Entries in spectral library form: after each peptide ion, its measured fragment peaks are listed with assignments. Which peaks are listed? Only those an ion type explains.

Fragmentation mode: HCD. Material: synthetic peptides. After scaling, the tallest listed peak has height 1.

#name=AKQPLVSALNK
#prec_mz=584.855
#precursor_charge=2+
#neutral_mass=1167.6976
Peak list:
129.102/1.000[y(1)-H2O] 147.113/0.098[y(1)] 182.128/0.074[b(2)-H2O] 183.149/0.066[internal PL-CO] 200.139/0.448[b(2)] 211.144/0.146[internal PL] 226.119/0.081[internal QP] 244.129/0.067[y(2)-NH3] 261.155/0.173[y(2)] 310.185/0.090[b(3)-H2O]
310.215/0.067[internal PLV] 328.197/0.428[b(3)] 374.241/0.097[y(3)] 397.246/0.050[internal PLVS] 445.277/0.091[y(4)] 468.281/0.120[internal PLVSA] 476.285/0.146[y(9)-H2O^2] 532.308/0.286[y(5)] 581.367/0.081[internal PLVSAL] 631.376/0.121[y(6)]
744.464/0.076[y(7)] 841.513/0.522[y(8)] 951.555/0.050[y(9)-H2O] 952.547/0.084[y(9)-NH3]
END
Posterior probability: 99%

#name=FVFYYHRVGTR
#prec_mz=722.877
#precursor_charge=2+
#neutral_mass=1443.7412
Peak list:
110.071/0.148[imm(H)] 112.087/0.097[imm(R-NH3)] 120.081/0.953[imm(F)] 136.076/0.217[imm(Y)] 158.092/0.066[y(1)-NH3] 175.119/0.392[y(1)] 219.149/1.000[a(2)] 247.144/0.763[b(2)] 283.144/0.209[internal FY-CO] 301.129/0.072[internal YH]
311.139/0.100[internal FY] 333.188/0.117[y(3)] 354.698/0.124[y(6)-NH3^2] 363.211/0.071[y(6)^2] 394.214/0.224[b(3)] 432.256/0.226[y(4)] 436.232/0.097[y(7)-NH3^2] 444.744/0.078[y(7)^2] 517.761/0.065[y(8)-NH3^2] 526.277/0.068[y(8)^2]
571.330/0.180[y(5)-NH3] 591.298/0.206[y(9)-NH3^2] 599.808/0.166[y(9)^2] 649.345/0.089[y(10)^2] 708.391/0.311[y(6)-NH3] 714.366/0.215[p-NH3^2] 871.452/0.365[y(7)-NH3] 1034.518/0.289[y(8)-NH3] 1181.588/0.400[y(9)-NH3]
END
Posterior probability: 99%